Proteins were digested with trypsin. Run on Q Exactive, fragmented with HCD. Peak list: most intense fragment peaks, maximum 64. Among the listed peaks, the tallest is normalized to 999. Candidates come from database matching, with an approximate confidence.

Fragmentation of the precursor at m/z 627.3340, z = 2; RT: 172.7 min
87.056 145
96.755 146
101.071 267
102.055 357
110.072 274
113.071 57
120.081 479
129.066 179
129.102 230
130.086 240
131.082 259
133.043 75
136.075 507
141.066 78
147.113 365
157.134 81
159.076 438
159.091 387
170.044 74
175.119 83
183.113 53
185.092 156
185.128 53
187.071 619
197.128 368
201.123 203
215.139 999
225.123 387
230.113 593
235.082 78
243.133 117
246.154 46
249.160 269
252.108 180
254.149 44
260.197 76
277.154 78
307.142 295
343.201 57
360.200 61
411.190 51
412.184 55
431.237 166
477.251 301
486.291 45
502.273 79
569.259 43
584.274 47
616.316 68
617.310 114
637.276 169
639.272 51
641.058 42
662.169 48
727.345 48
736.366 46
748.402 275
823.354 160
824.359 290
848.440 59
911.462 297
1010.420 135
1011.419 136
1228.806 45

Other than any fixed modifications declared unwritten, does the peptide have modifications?
Yes. Reportable: carbamidomethylation on C9.

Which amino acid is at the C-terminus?
The residue is lysine (K).

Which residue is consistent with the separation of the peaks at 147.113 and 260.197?
Gap of 113.084 observed, consistent with residue mass 113.084 for leucine or isoleucine (L/I).

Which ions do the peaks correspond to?
y1+ (147.113); y2+ (260.197); y7+ (748.402); y8+ (911.462); b2+ (159.076); b3+ (230.113); b4+ (343.201); y1-H2O+ (129.102); y1-NH3+ (130.086); b2-H2O+ (141.066); a2+ (131.082); C(cam) immonium (133.043); Y immonium (136.075)

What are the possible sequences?
SAALYGGTC(+57.02)LLK (0.99)

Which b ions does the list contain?
b2, b3 and b4.

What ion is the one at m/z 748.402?
m/z 748.402: y7+, the last 7 residues (GGTCLLK), charge 1+.

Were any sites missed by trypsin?
Missed cleavages: none.